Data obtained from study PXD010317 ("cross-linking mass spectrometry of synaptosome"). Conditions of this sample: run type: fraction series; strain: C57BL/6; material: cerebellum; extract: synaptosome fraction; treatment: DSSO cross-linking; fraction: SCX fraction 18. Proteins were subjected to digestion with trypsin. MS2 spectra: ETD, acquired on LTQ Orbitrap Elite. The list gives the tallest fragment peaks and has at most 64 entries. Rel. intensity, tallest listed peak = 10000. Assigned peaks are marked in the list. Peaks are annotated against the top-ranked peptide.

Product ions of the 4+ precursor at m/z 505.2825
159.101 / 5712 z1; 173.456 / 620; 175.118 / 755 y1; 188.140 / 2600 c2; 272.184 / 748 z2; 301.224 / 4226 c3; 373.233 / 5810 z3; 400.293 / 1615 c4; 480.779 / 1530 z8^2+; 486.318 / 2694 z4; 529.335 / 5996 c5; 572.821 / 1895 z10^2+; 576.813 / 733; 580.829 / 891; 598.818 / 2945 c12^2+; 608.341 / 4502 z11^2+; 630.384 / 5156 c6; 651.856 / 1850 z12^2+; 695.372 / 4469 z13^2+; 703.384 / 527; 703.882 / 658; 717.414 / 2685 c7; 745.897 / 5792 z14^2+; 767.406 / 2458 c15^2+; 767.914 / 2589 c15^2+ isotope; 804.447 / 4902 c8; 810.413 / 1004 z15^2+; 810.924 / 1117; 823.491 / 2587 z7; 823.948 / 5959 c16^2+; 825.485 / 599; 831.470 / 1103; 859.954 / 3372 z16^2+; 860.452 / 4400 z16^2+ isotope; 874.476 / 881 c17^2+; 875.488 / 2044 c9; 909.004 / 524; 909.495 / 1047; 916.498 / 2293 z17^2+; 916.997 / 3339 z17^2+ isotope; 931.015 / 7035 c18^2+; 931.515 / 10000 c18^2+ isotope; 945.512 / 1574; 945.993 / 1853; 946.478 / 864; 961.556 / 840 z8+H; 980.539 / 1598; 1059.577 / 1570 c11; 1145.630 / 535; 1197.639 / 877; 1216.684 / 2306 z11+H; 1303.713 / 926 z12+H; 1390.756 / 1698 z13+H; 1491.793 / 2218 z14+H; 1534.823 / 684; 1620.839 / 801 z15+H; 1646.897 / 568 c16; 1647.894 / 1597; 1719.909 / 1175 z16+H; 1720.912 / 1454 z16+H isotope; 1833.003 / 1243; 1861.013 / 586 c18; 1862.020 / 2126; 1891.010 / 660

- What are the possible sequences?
  LGLVETSSASPHVTHITIR
Probability: 99%
Other possibilities: none

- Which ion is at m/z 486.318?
  The peak at m/z 486.318 is assigned to z4, which represents the last 4 residues (ITIR), charge 1+.

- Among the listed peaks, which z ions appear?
  z1, z2, z3, z4, z7, z8, z10, z11, z12, z13, z14, z15, z16 and z17.

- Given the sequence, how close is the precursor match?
  The deviation from the calculated m/z of 505.2812 is +2.6 ppm.

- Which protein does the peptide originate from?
  Ubiquitin-protein ligase E3B (Ube3b, Q9ES34), residues 670 to 688.